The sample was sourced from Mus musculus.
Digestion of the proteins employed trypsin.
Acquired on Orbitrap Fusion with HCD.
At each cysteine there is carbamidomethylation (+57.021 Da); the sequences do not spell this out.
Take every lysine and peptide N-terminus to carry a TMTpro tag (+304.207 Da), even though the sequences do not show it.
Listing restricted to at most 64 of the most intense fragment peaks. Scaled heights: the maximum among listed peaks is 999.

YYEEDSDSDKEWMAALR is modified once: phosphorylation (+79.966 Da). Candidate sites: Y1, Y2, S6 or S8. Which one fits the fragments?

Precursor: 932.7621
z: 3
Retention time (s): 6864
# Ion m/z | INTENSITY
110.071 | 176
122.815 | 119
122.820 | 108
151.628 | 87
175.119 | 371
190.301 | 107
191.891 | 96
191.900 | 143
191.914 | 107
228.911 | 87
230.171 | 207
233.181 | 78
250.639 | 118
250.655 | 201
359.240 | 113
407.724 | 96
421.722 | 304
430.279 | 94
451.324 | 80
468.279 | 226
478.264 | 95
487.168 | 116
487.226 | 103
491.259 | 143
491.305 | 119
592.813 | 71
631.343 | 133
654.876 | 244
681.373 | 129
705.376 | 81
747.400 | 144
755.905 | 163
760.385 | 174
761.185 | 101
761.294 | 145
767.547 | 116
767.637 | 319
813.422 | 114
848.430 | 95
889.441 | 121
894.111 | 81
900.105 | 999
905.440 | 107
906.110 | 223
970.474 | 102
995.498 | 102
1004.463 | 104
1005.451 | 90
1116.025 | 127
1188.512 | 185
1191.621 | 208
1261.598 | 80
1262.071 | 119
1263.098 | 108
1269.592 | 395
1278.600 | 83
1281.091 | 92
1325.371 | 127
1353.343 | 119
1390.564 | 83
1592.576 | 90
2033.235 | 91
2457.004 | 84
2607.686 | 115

With the modification on S6 there is a fit to y10^2+ at 755.905 and y11^2+ at 813.422; with it on S8 there is not. The ions b2 at 631.343, b3 at 760.385 and b5 at 1004.463 fit S6 and not Y2. b1 at 468.279, b2 at 631.343 and b3 at 760.385 can be explained by S6 but not by Y1. S6 is the site: YYEEDS(+79.97)DSDKEWMAALR.

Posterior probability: 99%
Fragment assignments: 175.119 (y1), 359.240 (y3), 430.279 (y4), 468.279 (b1), 631.343 (b2), 654.876 (y8^2+), 747.400 (y6), 755.905 (y10^2+), 760.385 (b3), 813.422 (y11^2+), 900.105 (prec-H3PO4^3+), 905.440 (y13-H3PO4^2+), 1004.463 (b5), 1116.025 (y16-H3PO4^2+), 1188.512 (b7-H3PO4), 1390.564 (b9-H3PO4)